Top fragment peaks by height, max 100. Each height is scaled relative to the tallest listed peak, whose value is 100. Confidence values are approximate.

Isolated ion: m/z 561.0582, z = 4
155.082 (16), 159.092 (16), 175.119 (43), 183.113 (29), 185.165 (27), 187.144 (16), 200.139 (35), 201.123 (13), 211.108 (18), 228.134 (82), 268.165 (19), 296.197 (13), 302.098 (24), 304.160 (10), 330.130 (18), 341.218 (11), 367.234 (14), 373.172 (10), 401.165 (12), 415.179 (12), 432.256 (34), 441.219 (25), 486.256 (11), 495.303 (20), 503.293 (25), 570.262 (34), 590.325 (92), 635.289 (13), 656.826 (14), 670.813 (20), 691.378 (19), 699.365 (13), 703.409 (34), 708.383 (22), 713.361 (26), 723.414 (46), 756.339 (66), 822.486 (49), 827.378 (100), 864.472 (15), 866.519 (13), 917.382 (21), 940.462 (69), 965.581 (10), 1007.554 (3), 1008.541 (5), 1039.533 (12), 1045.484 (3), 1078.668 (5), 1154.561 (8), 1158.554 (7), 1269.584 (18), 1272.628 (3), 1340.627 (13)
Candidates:
#1 SDMM[Oxidation]SHLVKIPGIIISASAVR: 60%
#2 SDM[Oxidation]MSHLVKIPGIIISASAVR: 40%
From protein: DNA replication licensing factor MCM5 (Mcm5, P49718)
Residues: 142-162
Taxon: Mus musculus
Annotation (best match):
| m/z | ion |
|---|---|
| 175.12 | y1 |
| 268.17 | internal IPG |
| 432.26 | y4 |
| 503.29 | y5 |
| 590.33 | y6 |
| 656.83 | b12 2+ |
| 703.41 | y7 |
| 713.36 | b13 2+ |
| 917.38 | b8 |
| 1045.48 | b9 |
| 1158.55 | b10 |
Probably co-isolated: INLADDVLAWEHER, 3+, precursor 560.95. Ions: b2 228.13, y2 304.16, b3 341.22, y3 441.22, y4 570.26, y5 756.34, y6 827.38, y7 940.46, y8 1039.53, y9 1154.56, y10 1269.58, y11 1340.63

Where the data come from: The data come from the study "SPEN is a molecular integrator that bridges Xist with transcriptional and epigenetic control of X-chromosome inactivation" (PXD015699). Species sampled: Mus musculus. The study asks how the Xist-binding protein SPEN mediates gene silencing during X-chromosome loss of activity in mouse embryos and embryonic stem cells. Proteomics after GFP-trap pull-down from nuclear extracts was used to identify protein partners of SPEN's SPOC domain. Recorded for this sample: material: nuclear extract; extract: GFP-trap immunoprecipitate. Enzyme: trypsin. The instrument was Q Exactive HF-X, and the fragmentation method was HCD.